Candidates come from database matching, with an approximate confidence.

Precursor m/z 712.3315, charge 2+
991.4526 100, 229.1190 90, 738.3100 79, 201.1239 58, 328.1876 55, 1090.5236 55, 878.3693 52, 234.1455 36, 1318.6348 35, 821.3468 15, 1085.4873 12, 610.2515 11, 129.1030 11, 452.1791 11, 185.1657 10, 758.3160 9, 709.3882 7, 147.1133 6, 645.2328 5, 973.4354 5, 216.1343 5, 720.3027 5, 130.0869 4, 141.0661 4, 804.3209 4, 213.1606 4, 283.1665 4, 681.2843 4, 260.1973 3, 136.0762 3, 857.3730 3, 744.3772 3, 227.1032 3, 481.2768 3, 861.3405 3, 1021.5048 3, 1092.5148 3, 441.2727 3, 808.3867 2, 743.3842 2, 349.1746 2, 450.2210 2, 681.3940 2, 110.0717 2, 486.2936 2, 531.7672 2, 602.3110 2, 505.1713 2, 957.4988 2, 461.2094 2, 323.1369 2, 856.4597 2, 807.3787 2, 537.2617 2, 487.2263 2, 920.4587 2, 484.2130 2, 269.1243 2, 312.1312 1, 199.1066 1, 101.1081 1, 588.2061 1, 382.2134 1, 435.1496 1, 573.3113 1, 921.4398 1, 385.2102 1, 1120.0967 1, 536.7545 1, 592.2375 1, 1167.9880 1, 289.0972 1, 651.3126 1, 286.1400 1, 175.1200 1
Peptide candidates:
* DIVIGM(cam)GAC(cam)TDSK 65%
* something else 35%
Neutral mass: 1422.648 Da
Peaks accounted for: 147.1133 y1 | 234.1455 y2 | 349.1746 y3 | 450.2210 y4 | 610.2515 y5 | 681.2843 y6 | 738.3100 y7 | 229.1190 b2 | 328.1876 b3 | 441.2727 b4 | 743.3842 b7 | 129.1030 y1-H2O | 130.0869 y1-NH3 | 216.1343 y2-H2O | 592.2375 y5-H2O | 720.3027 y7-H2O | 201.1239 a2 | 185.1657 int(IV-CO) | 213.1606 int(IV) | 289.0972 int(GAC(cam)) | 101.1081 imm K

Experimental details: The sample derives from Enterobacter cloacae. Experimental condition: strain: ATCC 23355; material: cell lysate; extract: streptavidin enrichment of click-labelled proteins. Proteolysis: trypsin. Which instrument? Q Exactive Plus. Fragment peaks have been charge-reduced to 1+ wherever their charge could be determined.